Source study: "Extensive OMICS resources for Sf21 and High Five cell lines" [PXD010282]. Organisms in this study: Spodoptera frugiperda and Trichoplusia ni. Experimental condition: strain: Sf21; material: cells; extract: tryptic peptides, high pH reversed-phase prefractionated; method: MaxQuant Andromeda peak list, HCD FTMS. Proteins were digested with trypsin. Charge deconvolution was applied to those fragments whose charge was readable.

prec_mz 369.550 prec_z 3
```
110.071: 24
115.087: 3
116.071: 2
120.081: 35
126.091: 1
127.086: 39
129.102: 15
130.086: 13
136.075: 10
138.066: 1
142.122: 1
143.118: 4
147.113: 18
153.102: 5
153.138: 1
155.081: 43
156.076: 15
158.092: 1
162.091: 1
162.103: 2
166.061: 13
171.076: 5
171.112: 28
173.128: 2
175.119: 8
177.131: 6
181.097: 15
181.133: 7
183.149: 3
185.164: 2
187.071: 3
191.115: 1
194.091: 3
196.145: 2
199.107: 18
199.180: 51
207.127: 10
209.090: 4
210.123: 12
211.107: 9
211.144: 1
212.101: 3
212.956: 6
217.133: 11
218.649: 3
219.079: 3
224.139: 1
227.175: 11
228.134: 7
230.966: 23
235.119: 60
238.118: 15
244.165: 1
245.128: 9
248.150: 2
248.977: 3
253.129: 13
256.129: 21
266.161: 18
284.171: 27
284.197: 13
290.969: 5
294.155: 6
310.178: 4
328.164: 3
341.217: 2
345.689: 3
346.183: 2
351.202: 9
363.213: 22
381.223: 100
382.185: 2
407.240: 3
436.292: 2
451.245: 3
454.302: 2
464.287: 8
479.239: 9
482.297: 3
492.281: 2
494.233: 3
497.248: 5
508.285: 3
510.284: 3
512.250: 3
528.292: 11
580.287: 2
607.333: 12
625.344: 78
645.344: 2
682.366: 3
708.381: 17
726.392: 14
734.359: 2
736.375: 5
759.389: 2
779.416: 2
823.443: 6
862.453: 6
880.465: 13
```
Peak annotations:
m/z 147.11: y1+
m/z 284.17: y2+
m/z 381.22: y3+
m/z 191.12: y3++
m/z 528.29: y4+
m/z 625.34: y5+
m/z 726.39: y6+
m/z 823.44: y7+
m/z 880.47: y8+
m/z 227.18: b2+
m/z 284.20: b3+
m/z 482.30: b5+
m/z 129.10: y1-H2O+
m/z 130.09: y1-NH3+
m/z 266.16: y2-H2O+
m/z 363.21: y3-H2O+
m/z 510.28: y4-H2O+
m/z 708.38: y6-H2O+
m/z 862.45: y8-H2O+
m/z 464.29: b5-H2O+
m/z 199.18: a2+
m/z 454.30: a5+
m/z 127.09: int GP-CO
m/z 143.12: int LG-CO
m/z 155.08: int GP
m/z 171.11: int LG
m/z 181.10: int PT-H2O
m/z 199.11: int PT
m/z 217.13: int PF-CO
m/z 235.12: int PH
m/z 238.12: int GPT-H2O
m/z 245.13: int PF
m/z 256.13: int GPT
m/z 382.19: int FPH
m/z 479.24: int PFPH
m/z 110.07: immonium H
m/z 120.08: immonium F
Rank 1: ILGPTPFPHK - 99%
Chemical formula: C54H83N13O12
Calculated monoisotopic mass: 1105.6284 Da
Share of listed intensity explained: 73%
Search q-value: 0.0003
Measured neutral mass: 1105.628 Da
Order not shown by the fragments: none